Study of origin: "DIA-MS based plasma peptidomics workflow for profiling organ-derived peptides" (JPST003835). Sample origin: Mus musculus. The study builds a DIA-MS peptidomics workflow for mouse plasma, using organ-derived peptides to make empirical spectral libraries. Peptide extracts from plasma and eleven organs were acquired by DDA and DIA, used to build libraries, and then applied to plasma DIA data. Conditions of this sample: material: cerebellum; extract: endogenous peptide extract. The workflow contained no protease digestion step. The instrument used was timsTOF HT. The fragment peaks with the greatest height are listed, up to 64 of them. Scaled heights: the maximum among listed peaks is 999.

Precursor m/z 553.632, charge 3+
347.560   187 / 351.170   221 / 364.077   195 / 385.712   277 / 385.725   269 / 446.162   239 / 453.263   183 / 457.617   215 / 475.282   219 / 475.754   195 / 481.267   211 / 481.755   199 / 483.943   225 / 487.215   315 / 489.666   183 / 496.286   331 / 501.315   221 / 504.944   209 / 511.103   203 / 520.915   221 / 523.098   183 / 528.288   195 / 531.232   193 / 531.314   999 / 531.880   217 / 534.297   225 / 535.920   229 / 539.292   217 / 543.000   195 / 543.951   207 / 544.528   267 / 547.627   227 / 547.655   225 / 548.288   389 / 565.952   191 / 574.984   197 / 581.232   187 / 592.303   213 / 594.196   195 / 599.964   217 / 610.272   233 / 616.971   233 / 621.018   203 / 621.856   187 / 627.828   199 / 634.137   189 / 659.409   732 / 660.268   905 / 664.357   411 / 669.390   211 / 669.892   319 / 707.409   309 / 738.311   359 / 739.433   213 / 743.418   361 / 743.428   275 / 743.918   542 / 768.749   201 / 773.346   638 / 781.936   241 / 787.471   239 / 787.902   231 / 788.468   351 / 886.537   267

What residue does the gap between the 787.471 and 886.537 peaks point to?
The match is valine (V): gap 99.066, residue mass 99.068.

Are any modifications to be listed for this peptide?
Yes, it is modified: acetylation on the N-terminus.

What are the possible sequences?
[Acetyl]-MDKNELVQKAKLAE (confident, 99%)

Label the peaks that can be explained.
y5: 531.314
y6 +K: 659.409
y7 +Q: 787.471
y8 +V: 886.537
y11^2 +NEL: 621.856
y13^2 +DK: 743.418
b5: 660.268
b6 +L: 773.346
b11^2: 664.357
y7-NH3^2: 385.725
parent-H2O^3: 547.627
int. DKNE: 487.215
y13^2 13C: 743.918